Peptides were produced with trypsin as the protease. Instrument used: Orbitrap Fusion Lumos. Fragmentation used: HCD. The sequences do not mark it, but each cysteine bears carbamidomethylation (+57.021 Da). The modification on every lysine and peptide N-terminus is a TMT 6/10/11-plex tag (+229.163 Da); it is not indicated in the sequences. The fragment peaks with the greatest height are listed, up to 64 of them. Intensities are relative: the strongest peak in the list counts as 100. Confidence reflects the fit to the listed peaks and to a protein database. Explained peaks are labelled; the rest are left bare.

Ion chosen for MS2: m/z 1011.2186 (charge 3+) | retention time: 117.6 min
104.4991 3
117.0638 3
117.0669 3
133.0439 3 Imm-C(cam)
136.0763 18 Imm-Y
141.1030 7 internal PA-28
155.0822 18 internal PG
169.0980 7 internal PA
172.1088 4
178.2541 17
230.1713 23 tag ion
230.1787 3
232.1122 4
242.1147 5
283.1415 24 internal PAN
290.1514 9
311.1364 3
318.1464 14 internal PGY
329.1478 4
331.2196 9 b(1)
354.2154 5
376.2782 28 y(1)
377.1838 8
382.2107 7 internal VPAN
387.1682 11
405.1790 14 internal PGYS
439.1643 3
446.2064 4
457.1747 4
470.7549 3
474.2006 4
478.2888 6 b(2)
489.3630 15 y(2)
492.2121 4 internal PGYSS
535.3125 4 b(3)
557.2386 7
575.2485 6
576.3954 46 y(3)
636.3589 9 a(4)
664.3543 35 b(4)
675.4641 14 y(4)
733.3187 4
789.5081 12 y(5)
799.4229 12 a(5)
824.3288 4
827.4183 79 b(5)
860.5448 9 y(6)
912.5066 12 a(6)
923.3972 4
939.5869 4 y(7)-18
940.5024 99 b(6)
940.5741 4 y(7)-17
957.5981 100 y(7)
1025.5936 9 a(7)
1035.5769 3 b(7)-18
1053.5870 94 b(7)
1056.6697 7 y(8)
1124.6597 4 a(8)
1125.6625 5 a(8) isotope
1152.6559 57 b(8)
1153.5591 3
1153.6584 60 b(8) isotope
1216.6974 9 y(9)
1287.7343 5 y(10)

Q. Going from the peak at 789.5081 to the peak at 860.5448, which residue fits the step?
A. They sit 71.0367 apart, and that matches alanine (A) (residue mass 71.0371).

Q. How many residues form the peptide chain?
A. Its length is 24 residues.

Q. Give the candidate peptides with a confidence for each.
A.
1) TFGEYLLVPGYSSTACVPANVSLK (secure)

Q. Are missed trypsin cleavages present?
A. No site was missed.

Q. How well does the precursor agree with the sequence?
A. Theory gives m/z 1011.2120; the error is then +6.5 ppm.